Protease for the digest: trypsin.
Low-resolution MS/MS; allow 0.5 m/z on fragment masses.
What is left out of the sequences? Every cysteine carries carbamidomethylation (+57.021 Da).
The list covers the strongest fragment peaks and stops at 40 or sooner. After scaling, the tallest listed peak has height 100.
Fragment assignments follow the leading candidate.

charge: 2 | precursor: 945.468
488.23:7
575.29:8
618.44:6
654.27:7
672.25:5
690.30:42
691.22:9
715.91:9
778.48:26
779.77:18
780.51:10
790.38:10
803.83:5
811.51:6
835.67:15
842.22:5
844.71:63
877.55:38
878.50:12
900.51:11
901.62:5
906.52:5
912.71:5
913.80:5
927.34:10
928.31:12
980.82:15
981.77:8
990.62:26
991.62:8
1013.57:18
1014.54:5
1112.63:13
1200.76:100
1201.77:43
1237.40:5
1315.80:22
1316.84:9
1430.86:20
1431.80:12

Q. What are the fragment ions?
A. {"618.44": "y6", "778.48": "y7", "877.55": "y8", "990.62": "y9", "1200.76": "y11", "1315.80": "y12", "1430.86": "y13", "715.91": "y13++", "844.71": "y15++", "575.29": "b5", "690.30": "b6", "900.51": "b8", "1013.57": "b9", "1112.63": "b10", "835.67": "y15-H2O++", "672.25": "b6-H2O", "691.22": "b6 13C", "878.50": "y8 13C", "901.62": "b8 13C", "991.62": "y9 13C", "1014.54": "b9 13C", "1201.77": "y11 13C", "1316.84": "y12 13C", "1431.80": "y13 13C"}

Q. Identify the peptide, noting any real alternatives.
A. SDEKDDPIIVCTLTAGR
Conf.: 0.99

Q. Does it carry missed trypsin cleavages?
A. Cleavage was missed after K4, for a total of 1.

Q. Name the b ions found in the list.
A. b5, b6, b8, b9 and b10.